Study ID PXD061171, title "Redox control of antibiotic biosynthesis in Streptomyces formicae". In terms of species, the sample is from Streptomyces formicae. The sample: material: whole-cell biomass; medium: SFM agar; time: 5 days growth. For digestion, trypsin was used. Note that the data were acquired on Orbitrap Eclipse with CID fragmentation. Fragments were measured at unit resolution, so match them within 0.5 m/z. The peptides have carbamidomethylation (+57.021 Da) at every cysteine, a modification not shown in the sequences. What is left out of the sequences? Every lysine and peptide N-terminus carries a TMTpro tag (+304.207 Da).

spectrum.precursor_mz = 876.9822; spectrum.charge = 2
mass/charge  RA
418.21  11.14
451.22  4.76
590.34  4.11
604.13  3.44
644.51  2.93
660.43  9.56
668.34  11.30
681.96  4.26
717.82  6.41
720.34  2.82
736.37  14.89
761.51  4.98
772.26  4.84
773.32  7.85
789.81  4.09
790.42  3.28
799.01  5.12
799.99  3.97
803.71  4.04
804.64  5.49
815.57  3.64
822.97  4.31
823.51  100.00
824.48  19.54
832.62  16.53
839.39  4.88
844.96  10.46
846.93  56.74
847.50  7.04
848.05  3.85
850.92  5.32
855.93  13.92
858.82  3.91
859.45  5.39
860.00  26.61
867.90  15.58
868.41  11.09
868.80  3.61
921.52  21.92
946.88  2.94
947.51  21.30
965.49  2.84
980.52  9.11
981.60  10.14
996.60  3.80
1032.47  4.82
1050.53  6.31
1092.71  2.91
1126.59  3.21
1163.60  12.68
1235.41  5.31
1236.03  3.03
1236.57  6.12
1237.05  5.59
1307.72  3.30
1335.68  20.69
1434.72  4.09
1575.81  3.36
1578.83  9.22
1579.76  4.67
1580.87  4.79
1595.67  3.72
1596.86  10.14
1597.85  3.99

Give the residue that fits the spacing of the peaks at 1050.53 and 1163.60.
The residue matching the gap of 113.07 is leucine or isoleucine (L/I), residue mass 113.08.

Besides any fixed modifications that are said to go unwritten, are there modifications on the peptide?
The answer is no.

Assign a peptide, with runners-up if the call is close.
ERLEFLNEVSGR, confident, 99%

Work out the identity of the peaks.
y4 (418.21); b2 (590.34); y11^2 (660.43); b8^2 (668.34); b4-17 (815.57); b4 (832.62); parent-18^2 (867.90); y8 (921.52); y9-18 (1032.47); y9 (1050.53); b6 (1092.71); y10 (1163.60); a8 (1307.72); b8 (1335.68); b9 (1434.72); b11 (1578.83); b11 isotope (1579.76)

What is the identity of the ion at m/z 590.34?
At m/z 590.34 the ion is b2, which denotes the first 2 residues (ER), charge 1+.

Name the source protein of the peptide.
PAS domain-containing protein (KY5_6797, A0A291QK52), residues 275 to 286.